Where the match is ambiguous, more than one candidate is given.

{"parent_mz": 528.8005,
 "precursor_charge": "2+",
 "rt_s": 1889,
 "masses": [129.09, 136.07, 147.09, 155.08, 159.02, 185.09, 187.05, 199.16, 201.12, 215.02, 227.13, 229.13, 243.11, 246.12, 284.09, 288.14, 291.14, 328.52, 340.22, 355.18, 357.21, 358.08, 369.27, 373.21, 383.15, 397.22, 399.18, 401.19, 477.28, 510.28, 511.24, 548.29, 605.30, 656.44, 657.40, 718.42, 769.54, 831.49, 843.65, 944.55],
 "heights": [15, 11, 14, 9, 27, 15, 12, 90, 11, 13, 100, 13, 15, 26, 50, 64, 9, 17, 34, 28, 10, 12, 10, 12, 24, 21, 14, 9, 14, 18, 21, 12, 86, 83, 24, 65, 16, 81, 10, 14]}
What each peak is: {"y1": 147.09, "y6": 656.44, "y7": 769.54, "b2": 159.02, "b3": 288.14, "b4": 401.19, "y1-H2O": 129.09, "y2-NH3": 243.11, "b4-H2O": 383.15, "y3 or a4": 373.21, "y6 isotope": 657.40}
Interpretation: TGEIPADLLK (99%)
Mods: none
Elemental formula: C47H81N11O16
Precursor mass error: +0.2 ppm
Intensity explained: 27%
Organism: Mus musculus
Observed mass: 1055.586 Da
Order taken from the database: T1-G2, P5-L9

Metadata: This sample is of Mus musculus origin. The study asks how the peripheral nerve myelin proteome changes with ageing in mice. Myelin fractions were isolated from pooled sciatic nerves of young (2-3 months) and old (18 months) mice, with three pools per age, and analysed by label-free proteomics. Sample conditions: strain: C57BL/6J; material: sciatic nerve myelin fraction (pooled nerves); extract: myelin isolated by sucrose gradient ultracentrifugation. Peptides were generated by digestion with trypsin. Run on Orbitrap Fusion Lumos, fragmented with HCD. The fragment scans are low resolution (about ±0.5 m/z).